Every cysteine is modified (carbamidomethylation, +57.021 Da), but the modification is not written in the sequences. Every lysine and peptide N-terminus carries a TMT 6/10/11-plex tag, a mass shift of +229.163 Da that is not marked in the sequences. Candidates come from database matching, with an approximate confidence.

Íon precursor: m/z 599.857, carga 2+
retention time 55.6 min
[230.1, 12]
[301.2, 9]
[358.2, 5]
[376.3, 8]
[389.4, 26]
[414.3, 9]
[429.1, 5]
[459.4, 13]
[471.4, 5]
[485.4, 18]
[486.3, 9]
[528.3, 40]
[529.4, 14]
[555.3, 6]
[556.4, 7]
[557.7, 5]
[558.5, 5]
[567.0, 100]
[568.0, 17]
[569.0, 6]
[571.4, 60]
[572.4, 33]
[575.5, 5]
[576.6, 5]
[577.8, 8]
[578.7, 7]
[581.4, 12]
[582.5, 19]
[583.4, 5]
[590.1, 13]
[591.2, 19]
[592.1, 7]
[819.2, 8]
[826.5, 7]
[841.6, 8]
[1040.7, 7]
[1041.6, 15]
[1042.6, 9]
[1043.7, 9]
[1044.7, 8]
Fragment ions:
m/z 841.6: y8
m/z 358.2: b1
m/z 429.1: b2
m/z 528.3: b3
m/z 826.5: b6
m/z 591.2: precursor-H2O++
m/z 529.4: b3 13C
Ranking:
1. QAVIGQPTR 90%
Formula: C49[13C]4H92N15[15N]O15
Calculated mass: 1197.7033 Da
Bonds covered: 4 of 8
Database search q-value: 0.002
Order not shown by the fragments: I4-Q6, P7-R9

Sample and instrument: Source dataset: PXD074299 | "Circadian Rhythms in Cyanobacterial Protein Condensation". Organism(s): Synechococcus elongatus PCC 7942 = FACHB-805. Sample details: strain: PCC 7942; time: dusk; extract: insoluble pellet fraction. Cleaved with trypsin. Mass spectrometer Orbitrap Fusion Lumos, fragmentation CID. Fragment masses are of low resolution, good to about 0.5 m/z.